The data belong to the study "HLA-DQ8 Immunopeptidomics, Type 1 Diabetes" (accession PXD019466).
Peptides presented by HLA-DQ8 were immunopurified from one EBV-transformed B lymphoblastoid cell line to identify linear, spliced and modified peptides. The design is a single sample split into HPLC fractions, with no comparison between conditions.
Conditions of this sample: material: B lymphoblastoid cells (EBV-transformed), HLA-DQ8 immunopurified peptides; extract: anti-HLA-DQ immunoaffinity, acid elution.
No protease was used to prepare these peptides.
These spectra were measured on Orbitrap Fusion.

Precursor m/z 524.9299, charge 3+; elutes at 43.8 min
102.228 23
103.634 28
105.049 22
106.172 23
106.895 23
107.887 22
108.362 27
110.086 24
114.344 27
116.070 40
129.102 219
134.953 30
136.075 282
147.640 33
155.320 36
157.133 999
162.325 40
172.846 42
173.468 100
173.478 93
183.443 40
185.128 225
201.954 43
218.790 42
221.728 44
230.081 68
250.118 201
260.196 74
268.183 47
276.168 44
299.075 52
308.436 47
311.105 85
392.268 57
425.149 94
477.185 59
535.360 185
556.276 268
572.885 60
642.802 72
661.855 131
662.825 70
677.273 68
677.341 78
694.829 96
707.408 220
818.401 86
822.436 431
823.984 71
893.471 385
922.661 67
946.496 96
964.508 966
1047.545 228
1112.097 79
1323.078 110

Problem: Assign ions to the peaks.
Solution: a2 (157.13); y9 (964.51); y7 (822.44); y8 (893.47); immonium Y (136.08); y10^2+ (556.28); y10-CH4SO (1047.55); b2 (185.13); y6 (707.41); y1-H2O (129.10); y4 (535.36); y12^2+ (694.83); y9-H2O (946.50); int(NYM(ox)) (425.15); int(YM(ox)) (311.11); y2 (260.20); y12-CH4SO^2+ (662.83); y4^2+ (268.18); int(FK) (276.17)

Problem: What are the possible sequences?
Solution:
  AINYM(ox)AADGDFKIK (0.99)

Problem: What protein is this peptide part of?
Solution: Galectin-1 (LGALS1, P09382), residues 117 to 130.

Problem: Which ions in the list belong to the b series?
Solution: b2.